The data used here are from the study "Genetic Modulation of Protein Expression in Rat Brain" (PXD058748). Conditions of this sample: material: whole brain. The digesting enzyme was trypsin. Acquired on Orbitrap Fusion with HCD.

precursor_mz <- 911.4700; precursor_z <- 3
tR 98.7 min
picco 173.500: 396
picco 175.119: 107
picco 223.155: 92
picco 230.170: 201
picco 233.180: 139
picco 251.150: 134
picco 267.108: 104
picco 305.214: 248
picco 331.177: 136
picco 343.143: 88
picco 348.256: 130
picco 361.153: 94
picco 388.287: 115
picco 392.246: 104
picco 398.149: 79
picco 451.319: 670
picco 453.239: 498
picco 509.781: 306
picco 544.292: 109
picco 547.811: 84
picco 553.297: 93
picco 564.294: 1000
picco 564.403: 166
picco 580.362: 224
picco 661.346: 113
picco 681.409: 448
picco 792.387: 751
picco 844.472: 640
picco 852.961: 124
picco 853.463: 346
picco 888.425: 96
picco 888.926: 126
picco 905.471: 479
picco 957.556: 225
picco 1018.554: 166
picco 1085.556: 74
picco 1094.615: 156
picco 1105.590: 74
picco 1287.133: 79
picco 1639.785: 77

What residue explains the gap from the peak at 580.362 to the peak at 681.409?
Measured gap 101.047 versus residue mass 101.048: a match to threonine (T).

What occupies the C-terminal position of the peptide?
K, lysine.

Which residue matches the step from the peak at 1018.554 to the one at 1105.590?
The step is 87.036; serine (S) has residue mass 87.032 and matches it.

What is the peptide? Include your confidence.
[TMTpro]-SGDPMILSC[Carbamidomethyl]LMEHLYTEK[TMTpro], 0.99

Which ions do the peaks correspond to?
mz,ion
223.16,int. HL-CO
251.15,int. HL
267.11,int. EH
305.21,whole tag
343.14,int. LSC[Carbamidomethyl]-H2O
361.15,int. LSC[Carbamidomethyl]
392.25,b1
398.15,int. MEH
451.32,y1
547.81,y6++
564.29,b3
580.36,y2
661.35,b4
681.41,y3
792.39,b5
844.47,y4
888.43,b13++
888.93,b13++ 13C
905.47,b6
957.56,y5
1018.55,b7
1094.62,y6
1105.59,b8

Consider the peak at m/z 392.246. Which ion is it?
For m/z 392.246, the assignment is b1: the first residue (S), charge 1+.

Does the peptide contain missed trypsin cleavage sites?
Count: 0.

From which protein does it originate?
Golgi apparatus protein 1 (Glg1, Q62638), residues 512 to 529.

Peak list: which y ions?
y1, y2, y3, y4, y5 and y6.